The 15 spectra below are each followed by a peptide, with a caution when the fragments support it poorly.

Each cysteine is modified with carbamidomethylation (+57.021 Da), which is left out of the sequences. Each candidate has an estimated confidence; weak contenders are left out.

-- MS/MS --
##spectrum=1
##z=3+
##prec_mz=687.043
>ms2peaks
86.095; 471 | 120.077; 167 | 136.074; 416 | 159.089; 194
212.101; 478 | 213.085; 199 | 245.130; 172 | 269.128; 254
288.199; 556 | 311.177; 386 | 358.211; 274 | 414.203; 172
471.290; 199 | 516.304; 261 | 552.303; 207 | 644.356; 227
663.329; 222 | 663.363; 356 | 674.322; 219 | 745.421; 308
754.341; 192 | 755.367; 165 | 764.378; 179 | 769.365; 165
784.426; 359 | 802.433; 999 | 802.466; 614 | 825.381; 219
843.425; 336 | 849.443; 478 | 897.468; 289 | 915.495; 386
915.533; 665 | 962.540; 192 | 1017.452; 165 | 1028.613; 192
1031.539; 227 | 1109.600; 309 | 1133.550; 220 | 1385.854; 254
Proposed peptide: EYAPNVPFLLIGTQIDLR (prob. 90%)
Modified residues: none
Stretches of unproven order: E1-V6, P7-L9, T13-Q14, I15-D16, L17-R18
Matched peaks:
- L/I immonium, 86.095
- Y immonium, 136.074
- y2, 288.199
- internal PFL, 358.211
- y4, 516.304
- b6, 674.322
- y6, 745.421
- b7-NH3, 754.341
- y7-H2O, 784.426
- y7, 802.433
- y8, 915.533
- y9, 1028.613
- b9, 1031.539

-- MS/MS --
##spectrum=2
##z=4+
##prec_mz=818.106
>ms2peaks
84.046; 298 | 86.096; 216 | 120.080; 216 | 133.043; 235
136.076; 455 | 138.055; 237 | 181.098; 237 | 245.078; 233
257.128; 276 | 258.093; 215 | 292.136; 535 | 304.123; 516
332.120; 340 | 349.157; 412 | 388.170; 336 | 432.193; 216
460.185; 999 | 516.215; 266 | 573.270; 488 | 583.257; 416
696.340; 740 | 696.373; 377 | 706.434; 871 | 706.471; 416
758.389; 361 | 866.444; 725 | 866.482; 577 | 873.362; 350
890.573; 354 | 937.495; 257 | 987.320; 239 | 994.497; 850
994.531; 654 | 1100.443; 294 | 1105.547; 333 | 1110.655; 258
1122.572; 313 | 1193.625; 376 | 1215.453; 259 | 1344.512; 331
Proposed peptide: (-17.03)-QGYQLAEDGHTCTDIDECAQGAGILCTFR (prob. 90%)
Modified residues: cyclisation to pyroglutamate on the N-terminus
Stretches of unproven order: Q1-Y3, A6-C18, G23-I24, C26-R29
Matched peaks:
- a1, 84.046
- L/I immonium, 86.096
- F immonium, 120.080
- C(cam) immonium, 133.043
- Y immonium, 136.076
- internal ED, 245.078
- y4(2+), 292.136
- a3, 304.123
- b3, 332.120
- b4, 460.185
- b5, 573.270
- y4, 583.257
- y5, 696.340
- y7, 866.444
- y8, 937.495
- y9, 994.497
- y10-NH3, 1105.547
- y10, 1122.572
- y11, 1193.625

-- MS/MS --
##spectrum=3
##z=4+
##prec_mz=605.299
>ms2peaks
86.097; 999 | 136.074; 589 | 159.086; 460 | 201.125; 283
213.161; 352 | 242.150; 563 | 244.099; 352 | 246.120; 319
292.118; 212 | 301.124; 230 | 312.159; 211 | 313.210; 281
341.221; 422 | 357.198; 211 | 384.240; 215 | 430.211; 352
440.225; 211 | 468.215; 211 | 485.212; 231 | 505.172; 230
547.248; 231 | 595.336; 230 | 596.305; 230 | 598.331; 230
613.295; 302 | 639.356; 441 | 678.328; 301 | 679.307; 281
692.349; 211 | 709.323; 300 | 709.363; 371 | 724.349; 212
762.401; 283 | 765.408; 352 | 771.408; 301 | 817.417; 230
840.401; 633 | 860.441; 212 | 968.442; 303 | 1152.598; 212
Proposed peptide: GALVLGYEGWLAGYQMNFETAK (prob. 90%)
Modified residues: none
Stretches of unproven order: G1-L3, L5-G9, W10-Y14, N17-K22
Matched peaks:
- L/I immonium, 86.097
- Y immonium, 136.074
- y2-NH3, 201.125
- b3, 242.150
- b4, 341.221
- y12-NH3(2+), 678.328
- y6, 709.363
- y7, 840.401
- b9, 860.441
- y8, 968.442

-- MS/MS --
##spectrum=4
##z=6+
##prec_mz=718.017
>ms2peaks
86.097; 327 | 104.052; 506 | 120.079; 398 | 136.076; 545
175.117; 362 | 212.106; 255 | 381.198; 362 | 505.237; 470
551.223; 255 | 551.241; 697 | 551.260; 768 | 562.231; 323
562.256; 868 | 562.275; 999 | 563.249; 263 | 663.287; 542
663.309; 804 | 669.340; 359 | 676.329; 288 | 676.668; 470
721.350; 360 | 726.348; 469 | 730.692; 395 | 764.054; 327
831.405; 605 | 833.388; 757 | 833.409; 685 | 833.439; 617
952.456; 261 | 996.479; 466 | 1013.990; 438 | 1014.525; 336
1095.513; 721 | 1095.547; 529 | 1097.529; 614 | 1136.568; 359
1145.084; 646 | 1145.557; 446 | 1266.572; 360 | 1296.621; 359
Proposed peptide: RCPHPLTFDVNNPLHLDYVMAAANLFAQTYGLTGSQDR (prob. 90%)
Modified residues: only the fixed ones
Stretches of unproven order: R1-H4, P5-L6, T7-N12, P13-L14, H15-D17, M20-F26, A27-Q28, G31-L32, S35-D37
Matched peaks:
- L/I immonium, 86.097
- M immonium, 104.052
- F immonium, 120.079
- Y immonium, 136.076
- y1, 175.117
- internal NP, 212.106
- b6(2+), 381.198
- y4, 505.237
- b4, 551.260
- y5, 562.256
- y6, 663.309
- b17(3+), 676.329
- b17(3+) M+1, 676.668
- b12(2+), 726.348
- b18(3+), 730.692
- b14(2+), 831.405
- y8, 833.409
- y9, 996.479
- b17(2+), 1013.990
- b18(2+), 1095.547
- y10, 1097.529
- b19-NH3(2+), 1136.568
- b19(2+), 1145.084
- y12, 1296.621

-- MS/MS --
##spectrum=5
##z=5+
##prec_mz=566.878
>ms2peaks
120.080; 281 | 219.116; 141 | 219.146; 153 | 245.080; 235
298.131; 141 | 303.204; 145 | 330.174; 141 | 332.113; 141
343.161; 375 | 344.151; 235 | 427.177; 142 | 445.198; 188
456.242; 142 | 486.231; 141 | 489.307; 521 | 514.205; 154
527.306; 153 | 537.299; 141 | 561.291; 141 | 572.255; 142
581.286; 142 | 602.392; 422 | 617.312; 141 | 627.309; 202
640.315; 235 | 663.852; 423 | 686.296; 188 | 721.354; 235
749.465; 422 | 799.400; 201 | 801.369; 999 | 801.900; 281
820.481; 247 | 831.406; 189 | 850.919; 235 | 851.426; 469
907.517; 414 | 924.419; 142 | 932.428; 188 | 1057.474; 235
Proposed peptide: DEVLDNLLAFVCDIRPEIHENYR (prob. 90%)
Modified residues: only the fixed ones
Stretches of unproven order: D1-E2, L4-D5, A9-F10, I14-E17, I18-R23
Matched peaks:
- F immonium, 120.080
- b2, 245.080
- internal LDN, 343.161
- b3, 344.151
- internal LDNL, 456.242
- b5, 572.255
- y15(3+), 640.315
- y10(2+), 663.852
- b6, 686.296
- y11(2+), 721.354
- y12(2+), 801.369
- y6, 831.406
- y13(2+), 850.919
- y13(2+) M+1, 851.426

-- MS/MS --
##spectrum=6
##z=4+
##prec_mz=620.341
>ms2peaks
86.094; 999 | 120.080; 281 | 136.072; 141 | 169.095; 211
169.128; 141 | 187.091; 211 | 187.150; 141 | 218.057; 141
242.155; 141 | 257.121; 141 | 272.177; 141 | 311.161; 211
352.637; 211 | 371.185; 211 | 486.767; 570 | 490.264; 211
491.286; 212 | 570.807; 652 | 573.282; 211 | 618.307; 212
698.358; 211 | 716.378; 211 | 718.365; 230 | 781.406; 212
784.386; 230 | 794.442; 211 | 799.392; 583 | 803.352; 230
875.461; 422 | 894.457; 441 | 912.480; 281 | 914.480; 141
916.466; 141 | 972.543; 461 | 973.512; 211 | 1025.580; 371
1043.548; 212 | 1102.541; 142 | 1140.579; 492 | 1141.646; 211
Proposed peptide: NAAQELATLLLSLPAPASVQQQSK (prob. 90%)
Modified residues: none
Stretches of unproven order: N1-A3, Q4-A7, L11-L13, A17-Q20, Q21-K24
Matched peaks:
- L/I immonium, 86.094
- b3, 257.121
- y9(2+), 486.767
- y4, 490.264
- y11(2+), 570.807
- b7, 698.358
- b8, 799.392
- y8, 875.461
- b9-H2O, 894.457
- b9, 912.480
- b10, 1025.580
- y10, 1043.548
- y11, 1140.579

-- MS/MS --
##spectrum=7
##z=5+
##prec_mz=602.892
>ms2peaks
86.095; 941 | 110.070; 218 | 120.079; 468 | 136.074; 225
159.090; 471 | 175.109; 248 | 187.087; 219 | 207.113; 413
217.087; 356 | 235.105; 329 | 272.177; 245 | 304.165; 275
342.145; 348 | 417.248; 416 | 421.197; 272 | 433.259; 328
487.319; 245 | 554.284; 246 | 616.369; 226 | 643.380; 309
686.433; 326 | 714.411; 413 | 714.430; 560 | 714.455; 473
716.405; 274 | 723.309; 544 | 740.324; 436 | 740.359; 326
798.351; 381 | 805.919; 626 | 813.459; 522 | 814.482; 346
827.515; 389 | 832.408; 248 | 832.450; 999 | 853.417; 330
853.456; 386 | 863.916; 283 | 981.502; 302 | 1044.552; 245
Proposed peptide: FSFSGNTLVSSSADPEGHFETPIWIER (prob. 60%)
Matched peaks:
- L/I immonium, 86.095
- H immonium, 110.070
- F immonium, 120.079
- W immonium, 159.090
- a2, 207.113
- b2, 235.105
- y2, 304.165
- y3, 417.248
- y5, 716.405
- b7-H2O, 723.309
- y6, 813.459

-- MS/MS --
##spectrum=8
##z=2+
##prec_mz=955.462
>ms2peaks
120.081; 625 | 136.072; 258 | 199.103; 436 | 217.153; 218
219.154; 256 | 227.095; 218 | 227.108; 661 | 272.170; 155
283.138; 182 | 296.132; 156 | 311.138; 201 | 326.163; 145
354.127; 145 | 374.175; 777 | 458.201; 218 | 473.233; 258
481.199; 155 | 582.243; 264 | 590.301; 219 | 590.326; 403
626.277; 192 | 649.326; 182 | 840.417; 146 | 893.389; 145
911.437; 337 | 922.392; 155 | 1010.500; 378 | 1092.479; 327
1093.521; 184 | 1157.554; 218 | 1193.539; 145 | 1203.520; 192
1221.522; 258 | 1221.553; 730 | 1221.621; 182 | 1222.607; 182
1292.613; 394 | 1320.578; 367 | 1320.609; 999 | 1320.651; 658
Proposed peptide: YFSLDLTHDEVPEFVV (prob. 90%)
Modified residues: none
Stretches of unproven order: Y1-F2, S3-D5, L6-T7, H8-D9, P12-F14
Matched peaks:
- F immonium, 120.081
- y2, 217.153
- b2, 311.138
- y5, 590.326
- b5, 626.277
- b7, 840.417
- b9, 1092.479
- a10, 1193.539
- b10-H2O, 1203.520
- b10, 1221.553
- a11, 1292.613
- b11, 1320.609

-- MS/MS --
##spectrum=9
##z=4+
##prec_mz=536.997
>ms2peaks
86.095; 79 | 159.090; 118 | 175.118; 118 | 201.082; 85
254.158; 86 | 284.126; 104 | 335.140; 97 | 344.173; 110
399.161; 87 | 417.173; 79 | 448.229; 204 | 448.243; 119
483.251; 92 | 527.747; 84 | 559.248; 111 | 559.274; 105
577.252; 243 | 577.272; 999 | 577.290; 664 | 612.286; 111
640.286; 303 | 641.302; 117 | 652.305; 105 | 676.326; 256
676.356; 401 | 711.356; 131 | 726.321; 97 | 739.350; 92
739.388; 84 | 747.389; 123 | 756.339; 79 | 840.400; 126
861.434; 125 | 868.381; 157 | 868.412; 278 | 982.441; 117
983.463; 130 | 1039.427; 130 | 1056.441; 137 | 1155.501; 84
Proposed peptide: EATDPRPCEVENAVESWR (prob. 90%)
Modified residues: only the fixed ones
Stretches of unproven order: E1-E9, A13-V14, S16-W17
Matched peaks:
- W immonium, 159.090
- y1, 175.118
- b3-H2O, 284.126
- y2-NH3, 344.173
- y3, 448.229
- y4, 577.272
- internal PRPCE, 640.286
- b6-H2O, 652.305
- b13-H2O(2+), 726.321
- internal PRPCEV, 739.350
- y6, 747.389
- y7, 861.434
- b9-NH3, 1039.427
- b9, 1056.441
- b10, 1155.501

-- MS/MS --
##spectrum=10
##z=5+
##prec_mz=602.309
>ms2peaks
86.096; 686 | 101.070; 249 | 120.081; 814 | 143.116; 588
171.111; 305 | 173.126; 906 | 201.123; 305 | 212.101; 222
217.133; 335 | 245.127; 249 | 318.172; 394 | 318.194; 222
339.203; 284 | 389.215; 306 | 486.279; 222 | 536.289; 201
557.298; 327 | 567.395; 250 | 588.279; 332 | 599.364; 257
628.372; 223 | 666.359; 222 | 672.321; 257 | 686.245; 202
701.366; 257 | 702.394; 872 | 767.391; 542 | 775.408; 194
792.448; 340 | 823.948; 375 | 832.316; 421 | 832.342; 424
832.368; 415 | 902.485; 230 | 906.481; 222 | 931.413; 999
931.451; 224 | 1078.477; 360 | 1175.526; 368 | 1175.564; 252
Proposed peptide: GLFAPLQSIQTLHLAQNPFVCDCHLK (prob. 90%)
Modified residues: only the fixed ones
Stretches of unproven order: G1-L2, F3-A4, Q7-N17, D22-K26
Matched peaks:
- L/I immonium, 86.096
- Q immonium, 101.070
- F immonium, 120.081
- a2, 143.116
- b2, 171.111
- internal PLQ, 339.203
- b4, 389.215
- b5, 486.279
- y9(2+), 588.279
- b6, 599.364
- y5, 672.321
- y6, 832.342
- y7, 931.413
- y8, 1078.477
- y9, 1175.526

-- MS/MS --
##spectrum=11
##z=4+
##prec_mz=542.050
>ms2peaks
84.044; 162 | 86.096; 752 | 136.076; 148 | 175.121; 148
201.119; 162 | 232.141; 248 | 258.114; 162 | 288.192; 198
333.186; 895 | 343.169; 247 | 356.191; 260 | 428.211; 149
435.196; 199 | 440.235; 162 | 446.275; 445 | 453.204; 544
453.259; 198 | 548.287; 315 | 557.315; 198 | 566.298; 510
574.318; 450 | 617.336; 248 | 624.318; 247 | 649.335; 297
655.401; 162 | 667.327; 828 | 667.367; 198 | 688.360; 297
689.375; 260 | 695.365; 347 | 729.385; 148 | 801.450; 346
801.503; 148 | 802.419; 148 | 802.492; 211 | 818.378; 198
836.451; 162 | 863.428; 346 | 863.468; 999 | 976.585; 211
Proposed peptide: DSIHLTPVLTSSILNQLTGR (prob. 90%)
Modified residues: none
Stretches of unproven order: D1-H4, T6-V8, L9-I13, L14-Q16
Matched peaks:
- Q-NH3 immonium, 84.044
- L/I immonium, 86.096
- y1, 175.121
- y2, 232.141
- y3, 333.186
- b4-H2O, 435.196
- y4, 446.275
- b4, 453.204
- b5-H2O, 548.287
- y5-NH3, 557.315
- b5, 566.298
- b12-H2O(2+), 617.336
- b6-H2O, 649.335
- y7, 801.450
- b8, 863.468

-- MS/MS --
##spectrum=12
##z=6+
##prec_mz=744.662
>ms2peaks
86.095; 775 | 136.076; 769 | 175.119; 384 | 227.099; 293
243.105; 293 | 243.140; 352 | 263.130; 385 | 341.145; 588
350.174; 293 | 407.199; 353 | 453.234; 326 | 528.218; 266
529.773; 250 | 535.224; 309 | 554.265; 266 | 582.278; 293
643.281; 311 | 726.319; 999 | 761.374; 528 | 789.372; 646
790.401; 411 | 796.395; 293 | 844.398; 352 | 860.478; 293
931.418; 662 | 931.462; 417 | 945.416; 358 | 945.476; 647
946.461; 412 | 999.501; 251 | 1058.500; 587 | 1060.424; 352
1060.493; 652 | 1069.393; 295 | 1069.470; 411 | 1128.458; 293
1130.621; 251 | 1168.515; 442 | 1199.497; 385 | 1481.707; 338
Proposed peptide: NQNVHMESEVYDTPENIVHGSGSQLFDHVAECLGDFMEK (prob. 60%)
Matched peaks:
- L/I immonium, 86.095
- Y immonium, 136.076
- b2, 243.105
- internal PEN, 341.145
- y3, 407.199
- b9(2+), 535.224
- y4, 554.265
- y6, 726.319
- y9, 1128.458
- b10, 1168.515
- y10, 1199.497

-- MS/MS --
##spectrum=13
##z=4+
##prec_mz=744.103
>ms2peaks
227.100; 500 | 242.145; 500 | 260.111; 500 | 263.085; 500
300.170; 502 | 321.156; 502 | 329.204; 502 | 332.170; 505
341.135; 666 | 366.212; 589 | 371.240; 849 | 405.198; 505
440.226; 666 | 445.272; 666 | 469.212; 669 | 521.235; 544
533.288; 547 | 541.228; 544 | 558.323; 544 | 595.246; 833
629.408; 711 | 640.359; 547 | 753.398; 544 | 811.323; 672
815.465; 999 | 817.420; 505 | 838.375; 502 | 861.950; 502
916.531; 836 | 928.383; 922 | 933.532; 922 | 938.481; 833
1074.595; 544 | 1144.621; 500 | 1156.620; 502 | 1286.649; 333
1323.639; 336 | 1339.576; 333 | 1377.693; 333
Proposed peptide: EPVGDDESVPENVLSFDDLTADALANLK (prob. 60%)
Matched peaks:
- b2, 227.100
- y4, 445.272
- b6-H2O, 595.246
- y6, 629.408
- b8-H2O, 811.323
- y8, 815.465
- b9, 928.383
- y11, 1144.621

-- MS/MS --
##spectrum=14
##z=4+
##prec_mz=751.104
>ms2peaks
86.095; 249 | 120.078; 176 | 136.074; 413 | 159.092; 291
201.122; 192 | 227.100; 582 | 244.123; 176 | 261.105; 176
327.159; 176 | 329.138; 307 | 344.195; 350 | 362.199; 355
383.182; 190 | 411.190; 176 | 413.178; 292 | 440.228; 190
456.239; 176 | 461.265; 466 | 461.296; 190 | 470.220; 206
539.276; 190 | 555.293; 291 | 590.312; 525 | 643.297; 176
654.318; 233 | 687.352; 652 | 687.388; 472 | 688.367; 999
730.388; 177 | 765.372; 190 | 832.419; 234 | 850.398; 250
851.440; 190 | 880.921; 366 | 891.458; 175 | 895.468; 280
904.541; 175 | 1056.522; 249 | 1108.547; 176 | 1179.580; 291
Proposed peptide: LLFSAESFCWPEWGLAEQYPEVGTGK (prob. 60%)
Matched peaks:
- L/I immonium, 86.095
- F immonium, 120.078
- Y immonium, 136.074
- W immonium, 159.092
- y4-H2O, 344.195
- y4, 362.199
- internal WPE, 413.178
- y5, 461.265
- y6, 590.312
- internal PEWGLA, 654.318
- y7, 687.352
- b7-H2O, 730.388
- y8-H2O, 832.419
- y16(2+), 880.921
- b8, 895.468

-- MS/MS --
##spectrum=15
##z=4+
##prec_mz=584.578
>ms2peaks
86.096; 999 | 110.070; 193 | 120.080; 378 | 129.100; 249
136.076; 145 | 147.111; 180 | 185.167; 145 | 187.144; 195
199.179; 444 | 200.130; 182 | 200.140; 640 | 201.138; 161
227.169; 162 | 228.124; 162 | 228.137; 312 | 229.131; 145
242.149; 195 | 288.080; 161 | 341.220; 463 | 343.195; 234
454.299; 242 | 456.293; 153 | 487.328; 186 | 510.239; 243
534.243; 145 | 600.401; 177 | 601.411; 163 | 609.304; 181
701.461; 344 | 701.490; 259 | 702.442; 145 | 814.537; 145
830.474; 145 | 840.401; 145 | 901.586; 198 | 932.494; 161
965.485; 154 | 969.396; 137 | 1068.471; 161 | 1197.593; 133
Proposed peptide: NILLVSDGHLQDESLTLQLVK (prob. 90%)
Modified residues: none
Stretches of unproven order: N1-I2, V5-E13, Q18-V20
Matched peaks:
- L/I immonium, 86.096
- H immonium, 110.070
- y1, 147.111
- a2, 200.140
- b2, 228.137
- internal LQ, 242.149
- b3, 341.220
- b4, 454.299
- y4, 487.328
- y5, 600.401
- y6, 701.461
- y7, 814.537
- y8, 901.586
- b9-NH3, 932.494

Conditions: Origin (species): Homo sapiens. Deep one-shot shotgun proteome profiling of an adult human dermal fibroblast cell line using a two-meter monolithic silica C18 capillary column without prefractionation. Triplicate measurements were merged to build a customised protein database for a project on iPS cells. Tryptic digest of 4 µg cell lysate injected directly on a 2 m, 100 µm i.d. monolithic silica C18 capillary column; 8 h gradient at 500 nL/min; TripleTOF 5600; UniProt search, 1% FDR. Digestion was done with trypsin. Spectra from TripleTOF 5600.